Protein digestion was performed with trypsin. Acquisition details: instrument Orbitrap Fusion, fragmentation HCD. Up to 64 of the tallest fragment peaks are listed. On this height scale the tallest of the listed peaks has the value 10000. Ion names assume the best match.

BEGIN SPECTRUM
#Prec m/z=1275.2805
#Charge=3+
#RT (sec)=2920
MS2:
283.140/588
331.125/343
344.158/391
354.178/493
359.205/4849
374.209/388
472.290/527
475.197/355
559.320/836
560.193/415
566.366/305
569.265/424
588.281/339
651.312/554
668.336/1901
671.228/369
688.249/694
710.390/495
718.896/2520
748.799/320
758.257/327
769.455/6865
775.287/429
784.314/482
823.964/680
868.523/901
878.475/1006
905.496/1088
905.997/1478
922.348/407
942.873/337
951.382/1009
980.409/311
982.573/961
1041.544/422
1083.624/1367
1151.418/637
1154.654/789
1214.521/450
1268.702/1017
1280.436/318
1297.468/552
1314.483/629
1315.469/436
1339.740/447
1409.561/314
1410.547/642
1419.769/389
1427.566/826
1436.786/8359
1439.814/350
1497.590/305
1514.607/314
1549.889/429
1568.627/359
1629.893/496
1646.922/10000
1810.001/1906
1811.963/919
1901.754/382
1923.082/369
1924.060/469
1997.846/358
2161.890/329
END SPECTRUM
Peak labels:
- 359.205: y3
- 472.290: y4
- 559.320: y5
- 769.455: y7
- 868.523: y8
- 982.573: y9
- 1083.624: y10
- 1154.654: y11
- 1268.702: y12
- 1339.740: y13
- 1436.786: y14
- 718.896: y14 2+
- 1549.889: y15
- 1646.922: y16
- 823.964: y16 2+
- 1810.001: y17
- 905.496: y17 2+
- 1923.082: y18
- 331.125: b3
- 560.193: b5
- 688.249: b6
- 775.287: b7
- 922.348: b8
- 1151.418: b10
- 1314.483: b11
- 1427.566: b12
- 1514.607: b13
- 1901.754: b17
- 1419.769: y14-NH3
- 710.390: y14-NH3 2+
- 1629.893: y16-NH3
- 671.228: b6-NH3
- 758.257: b7-NH3
- 1297.468: b11-NH3
- 1409.561: b12-H2O
- 1410.547: b12-NH3
- 1497.590: b13-NH3
- 1568.627: b14-NH3
- 1997.846: b18-NH3
- 283.140: PAN internal
- 344.158: SAAN internal
- 354.178: PANA internal
- 374.209: LYP internal
- 569.265: PANATN internal
- 905.997: y17 2+ isotope
Top candidate: NDTNDQSFNDYLSAANMLYPIPANATNVPISIPSR (firm, 99%)
Mods: none
Precursor mass error: +1.0 ppm
Explained intensity: 84%
Backbone bonds with an ion: 24 of 34
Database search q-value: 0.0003
Residues the ladder does not order: N1-T3, N4-D5, N9-D10, A14-M17, P29-I30, P33-R35